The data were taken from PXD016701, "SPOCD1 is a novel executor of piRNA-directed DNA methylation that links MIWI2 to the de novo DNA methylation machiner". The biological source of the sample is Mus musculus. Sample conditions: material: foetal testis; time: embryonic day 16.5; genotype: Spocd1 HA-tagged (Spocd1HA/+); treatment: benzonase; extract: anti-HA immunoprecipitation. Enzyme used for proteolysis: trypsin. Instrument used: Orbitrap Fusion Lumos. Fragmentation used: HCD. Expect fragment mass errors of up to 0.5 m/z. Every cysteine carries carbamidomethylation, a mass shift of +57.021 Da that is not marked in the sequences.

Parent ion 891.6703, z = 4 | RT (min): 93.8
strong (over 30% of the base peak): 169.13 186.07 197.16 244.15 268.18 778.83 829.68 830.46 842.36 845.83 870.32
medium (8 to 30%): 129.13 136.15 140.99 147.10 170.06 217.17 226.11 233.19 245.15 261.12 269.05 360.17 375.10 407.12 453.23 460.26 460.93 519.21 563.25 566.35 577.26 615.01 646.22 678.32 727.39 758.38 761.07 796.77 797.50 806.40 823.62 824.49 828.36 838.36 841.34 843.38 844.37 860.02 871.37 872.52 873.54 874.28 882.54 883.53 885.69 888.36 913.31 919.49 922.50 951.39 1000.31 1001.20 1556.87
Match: GQPVAPYNTTQFLM[+15.9949]DDHDQEEPDLKTGLYPK
Reliability: 99%
Other contenders: n/a
Elemental formula: C157H235N39O54S; Calculated monoisotopic mass: 3562.6562 Da; Precursor error: -1.2 ppm; Matched intensity: 33%; Bonds covered: 15 of 30; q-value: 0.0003; Observed mass: 3562.652 Da
Labelled peaks: {"129.13": "y1-H2O", "136.15": "Y immonium", "147.10": "y1", "169.13": "b2-NH3", "186.07": "b2", "226.11": "y2-H2O", "244.15": "y2", "407.12": "y3", "453.23": "b5", "460.26": "y8^2", "566.35": "y10^2", "577.26": "y5", "678.32": "y6", "806.40": "y7", "845.83": "y21^3", "885.69": "y15^2", "913.31": "y23^3", "919.49": "y8", "951.39": "y24^3", "1000.31": "y17^2"}